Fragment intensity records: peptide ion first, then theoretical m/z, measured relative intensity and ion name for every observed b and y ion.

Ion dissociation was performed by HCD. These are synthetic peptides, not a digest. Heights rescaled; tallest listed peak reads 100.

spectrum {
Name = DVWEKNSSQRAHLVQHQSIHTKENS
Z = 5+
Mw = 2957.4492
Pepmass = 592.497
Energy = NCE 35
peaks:
m/z 106.05 I 100 y1+
m/z 215.10 I 39 b2+
m/z 220.09 I 16 y2+
m/z 239.12 I 9 y6+++
m/z 239.12 I 9 y4++
m/z 358.17 I 16 y6++
m/z 394.20 I 5 y10+++
m/z 401.18 I 13 b3+
m/z 458.23 I 5 y8++
m/z 469.90 I 3 y12+++
m/z 477.23 I 23 y4+
m/z 480.23 I 14 b12+++
m/z 507.60 I 6 y13+++
m/z 517.93 I 5 b13+++
m/z 522.26 I 14 y9++
m/z 553.29 I 9 y14+++
m/z 578.28 I 26 y5+
m/z 590.79 I 24 y10++
m/z 639.32 I 13 b16+++
m/z 651.32 I 7 b11++
m/z 704.35 I 8 y12++
m/z 715.34 I 28 y6+
m/z 719.84 I 32 b12++
m/z 767.72 I 12 y20+++
m/z 776.39 I 14 b13++
m/z 794.40 I 5 b20+++
m/z 810.42 I 10 y21+++
m/z 828.42 I 7 y7+
m/z 915.45 I 10 y8+
m/z 915.46 I 10 y23+++
m/z 1043.51 I 5 y9+
}

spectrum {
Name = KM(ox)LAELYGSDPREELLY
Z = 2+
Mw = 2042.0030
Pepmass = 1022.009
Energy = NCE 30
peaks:
m/z 182.08 I 1 y1+
m/z 276.14 I 4 b2+
m/z 295.17 I 1 y2+
m/z 389.22 I 3 b3+
m/z 460.26 I 4 b4+
m/z 537.29 I 1 y4+
m/z 589.30 I 5 b5+
m/z 689.35 I 1 b12++
m/z 702.39 I 6 b6+
m/z 753.87 I 1 b13++
m/z 818.39 I 2 b14++
m/z 822.44 I 1 y6+
m/z 865.45 I 6 b7+
m/z 874.93 I 4 b15++
m/z 919.49 I 100 y7+
m/z 922.47 I 1 b8+
m/z 931.47 I 7 b16++
m/z 957.96 I 1 y16++
m/z 1009.50 I 1 b9+
m/z 1034.52 I 1 y8+
m/z 1121.55 I 2 y9+
m/z 1124.53 I 16 b10+
m/z 1178.57 I 9 y10+
m/z 1341.63 I 6 y11+
m/z 1454.72 I 1 y12+
}

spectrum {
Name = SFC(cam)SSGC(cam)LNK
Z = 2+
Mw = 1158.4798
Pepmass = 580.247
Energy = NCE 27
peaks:
m/z 147.11 I 29 y1+
m/z 235.11 I 27 b2+
m/z 261.16 I 9 y2+
m/z 395.14 I 23 b3+
m/z 463.20 I 37 y8++
m/z 591.29 I 12 y5+
m/z 678.32 I 37 y6+
m/z 765.36 I 75 y7+
m/z 925.39 I 100 y8+
}

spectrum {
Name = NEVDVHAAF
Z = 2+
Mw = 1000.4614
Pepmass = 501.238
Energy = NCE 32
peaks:
m/z 166.09 I 78 y1+
m/z 244.09 I 100 b2+
m/z 343.16 I 18 b3+
m/z 347.66 I 3 b6++
m/z 379.70 I 3 y7++
m/z 383.18 I 4 b7++
m/z 445.22 I 62 y4+
m/z 458.19 I 6 b4+
m/z 544.29 I 36 y5+
m/z 557.26 I 3 b5+
m/z 659.31 I 77 y6+
m/z 694.32 I 4 b6+
m/z 758.38 I 55 y7+
m/z 765.35 I 6 b7+
m/z 836.39 I 6 b8+
m/z 887.43 I 5 y8+
}

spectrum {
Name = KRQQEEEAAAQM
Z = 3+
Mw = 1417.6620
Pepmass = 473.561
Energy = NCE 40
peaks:
m/z 150.06 I 100 y1+
m/z 278.12 I 4 y2+
m/z 285.20 I 6 b2+
m/z 335.69 I 7 b5++
m/z 400.21 I 19 b6++
m/z 464.73 I 42 b7++
m/z 500.25 I 84 b8++
m/z 535.76 I 38 b9++
m/z 541.32 I 10 b4+
m/z 571.28 I 8 b10++
m/z 670.36 I 15 b5+
m/z 799.41 I 15 b6+
m/z 928.45 I 17 b7+
m/z 999.49 I 17 b8+
m/z 1070.52 I 8 b9+
}

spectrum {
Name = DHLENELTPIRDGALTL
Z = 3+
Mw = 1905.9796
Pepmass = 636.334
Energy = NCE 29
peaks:
m/z 132.10 I 89 y1+
m/z 233.15 I 79 y2+
m/z 253.09 I 54 b2+
m/z 366.18 I 25 b3+
m/z 369.66 I 7 b6++
m/z 426.20 I 5 b7++
m/z 476.72 I 28 b8++
m/z 478.28 I 21 y9++
m/z 495.22 I 17 b4+
m/z 609.26 I 11 b5+
m/z 738.31 I 85 b6+
m/z 745.42 I 6 y7+
m/z 745.87 I 18 b13++
m/z 781.38 I 100 b14++
m/z 837.93 I 61 b15++
m/z 851.39 I 36 b7+
m/z 858.50 I 7 y8+
m/z 888.45 I 26 b16++
m/z 952.44 I 17 b8+
m/z 955.56 I 66 y9+
m/z 1056.60 I 17 y10+
}

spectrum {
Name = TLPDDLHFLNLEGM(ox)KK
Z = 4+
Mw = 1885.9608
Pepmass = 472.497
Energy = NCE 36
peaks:
m/z 147.11 I 41 y1+
m/z 215.14 I 100 b2+
m/z 240.14 I 5 y4++
m/z 275.21 I 47 y2+
m/z 361.20 I 7 y6++
m/z 422.24 I 5 y3+
m/z 479.26 I 83 y4+
m/z 548.30 I 14 y9++
m/z 608.31 I 79 y5+
m/z 616.83 I 28 y10++
m/z 673.37 I 6 y11++
m/z 721.39 I 41 y6+
m/z 730.88 I 4 y12++
m/z 788.40 I 25 y13++
m/z 835.43 I 69 y7+
m/z 948.52 I 30 y8+
m/z 1095.59 I 26 y9+
}

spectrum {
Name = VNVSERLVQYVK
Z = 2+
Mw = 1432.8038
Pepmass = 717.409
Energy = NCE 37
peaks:
m/z 147.11 I 100 y1+
m/z 214.12 I 93 b2+
m/z 246.18 I 36 y2+
m/z 313.19 I 12 b3+
m/z 409.24 I 8 y3+
m/z 685.36 I 14 b6+
m/z 798.45 I 25 b7+
m/z 897.52 I 44 b8+
m/z 1025.57 I 92 b9+
m/z 1121.63 I 11 y9+
m/z 1188.64 I 46 b10+
m/z 1220.70 I 10 y10+
m/z 1287.71 I 11 b11+
}

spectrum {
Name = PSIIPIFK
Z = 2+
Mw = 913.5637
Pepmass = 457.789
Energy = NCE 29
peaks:
m/z 147.11 I 26 y1+
m/z 185.09 I 43 b2+
m/z 294.18 I 31 y2+
m/z 298.18 I 33 b3+
m/z 407.27 I 3 y3+
m/z 411.26 I 23 b4+
m/z 504.32 I 94 y4+
m/z 508.31 I 10 b5+
m/z 617.40 I 30 y5+
m/z 621.40 I 9 b6+
m/z 730.49 I 43 y6+
m/z 817.52 I 100 y7+
}

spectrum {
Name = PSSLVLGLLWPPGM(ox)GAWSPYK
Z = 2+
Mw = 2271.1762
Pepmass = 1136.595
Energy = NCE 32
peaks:
m/z 147.11 I 7 y1+
m/z 185.09 I 4 b2+
m/z 272.12 I 8 b3+
m/z 385.21 I 29 b4+
m/z 407.23 I 15 y3+
m/z 484.28 I 31 b5+
m/z 494.26 I 9 y4+
m/z 597.36 I 18 b6+
m/z 654.38 I 16 b7+
m/z 767.47 I 30 b8+
m/z 808.40 I 8 y7+
m/z 880.55 I 23 b9+
m/z 1012.46 I 5 y9+
m/z 1066.63 I 9 b10+
m/z 1109.51 I 11 y10+
m/z 1206.56 I 100 y11+
m/z 1392.64 I 26 y12+
m/z 1505.72 I 8 y13+
m/z 1675.83 I 10 y15+
}

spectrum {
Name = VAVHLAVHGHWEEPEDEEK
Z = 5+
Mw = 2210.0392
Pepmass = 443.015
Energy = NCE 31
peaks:
m/z 147.11 I 74 y1+
m/z 171.11 I 38 b2+
m/z 276.16 I 97 y2+
m/z 373.66 I 17 y6++
m/z 403.22 I 15 b11+++
m/z 405.20 I 19 y3+
m/z 407.24 I 16 b4+
m/z 442.76 I 98 b9++
m/z 446.24 I 30 b12+++
m/z 489.25 I 30 b13+++
m/z 511.29 I 41 b10++
m/z 520.22 I 100 y4+
m/z 520.32 I 13 b5+
m/z 521.60 I 7 b14+++
m/z 591.36 I 27 b6+
m/z 604.33 I 40 b11++
m/z 649.27 I 22 y5+
m/z 668.85 I 36 b12++
m/z 690.43 I 5 b7+
m/z 733.37 I 18 b13++
m/z 746.32 I 27 y6+
}

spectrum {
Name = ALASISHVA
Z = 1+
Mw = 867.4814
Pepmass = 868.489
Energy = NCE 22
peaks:
m/z 326.18 I 13 y3+
m/z 413.21 I 15 y4+
m/z 526.30 I 3 y5+
m/z 543.31 I 2 b6+
m/z 613.33 I 4 y6+
m/z 680.37 I 26 b7+
m/z 684.37 I 4 y7+
m/z 779.44 I 100 b8+
}